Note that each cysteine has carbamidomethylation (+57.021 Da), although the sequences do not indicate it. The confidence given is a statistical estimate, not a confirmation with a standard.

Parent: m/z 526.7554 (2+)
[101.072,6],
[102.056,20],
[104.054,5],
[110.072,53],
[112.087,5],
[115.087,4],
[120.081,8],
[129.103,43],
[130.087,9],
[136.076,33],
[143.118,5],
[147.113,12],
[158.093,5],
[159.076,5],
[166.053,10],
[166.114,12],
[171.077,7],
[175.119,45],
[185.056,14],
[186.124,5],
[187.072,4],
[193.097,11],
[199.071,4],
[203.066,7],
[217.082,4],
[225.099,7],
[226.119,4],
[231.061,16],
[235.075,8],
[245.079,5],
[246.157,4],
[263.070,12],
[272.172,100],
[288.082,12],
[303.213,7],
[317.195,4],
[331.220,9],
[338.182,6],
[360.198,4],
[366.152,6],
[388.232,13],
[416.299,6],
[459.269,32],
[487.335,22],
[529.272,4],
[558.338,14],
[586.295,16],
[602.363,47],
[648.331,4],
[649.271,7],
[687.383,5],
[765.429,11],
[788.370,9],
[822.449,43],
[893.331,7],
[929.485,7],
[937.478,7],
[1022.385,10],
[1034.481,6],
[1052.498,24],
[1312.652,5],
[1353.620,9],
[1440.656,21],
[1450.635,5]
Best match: DDGYDAIKR
Match probability: 0.99
Mods: none
Calculated mass: 1051.4934 Da
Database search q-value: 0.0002
Order taken from the database: none
Peak annotations:
[101.072,6] [none],
[102.056,20] [none],
[104.054,5] [none],
[110.072,53] [none],
[112.087,5] [imm(R-NH3)],
[115.087,4] [none],
[120.081,8] [none],
[129.103,43] [none],
[130.087,9] [none],
[136.076,33] [imm(Y)],
[143.118,5] [none],
[147.113,12] [none],
[158.093,5] [y1-NH3],
[159.076,5] [none],
[166.053,10] [none],
[166.114,12] [none],
[171.077,7] [none],
[175.119,45] [y1],
[185.056,14] [none],
[186.124,5] [none],
[187.072,4] [none],
[193.097,11] [none],
[199.071,4] [none],
[203.066,7] [a2],
[217.082,4] [none],
[225.099,7] [none],
[226.119,4] [none],
[231.061,16] [b2],
[235.075,8] [none],
[245.079,5] [none],
[246.157,4] [none],
[263.070,12] [none],
[272.172,100] [none],
[288.082,12] [b3],
[303.213,7] [y2],
[317.195,4] [none],
[331.220,9] [none],
[338.182,6] [none],
[360.198,4] [none],
[366.152,6] [none],
[388.232,13] [none],
[416.299,6] [y3],
[459.269,32] [none],
[487.335,22] [y4],
[529.272,4] [none],
[558.338,14] [none],
[586.295,16] [none],
[602.363,47] [y5],
[648.331,4] [none],
[649.271,7] [none],
[687.383,5] [none],
[765.429,11] [y6],
[788.370,9] [none],
[822.449,43] [y7],
[893.331,7] [none],
[929.485,7] [none],
[937.478,7] [y8],
[1022.385,10] [none],
[1034.481,6] [none],
[1052.498,24] [parent],
[1312.652,5] [none],
[1353.620,9] [none],
[1440.656,21] [none],
[1450.635,5] [none]

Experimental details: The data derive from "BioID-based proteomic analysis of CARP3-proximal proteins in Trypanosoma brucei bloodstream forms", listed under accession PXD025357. Sample species: Trypanosoma brucei. Enzyme: trypsin. The instrument used was Q Exactive. The software merged each recognised isotope cluster into one peak at charge 1.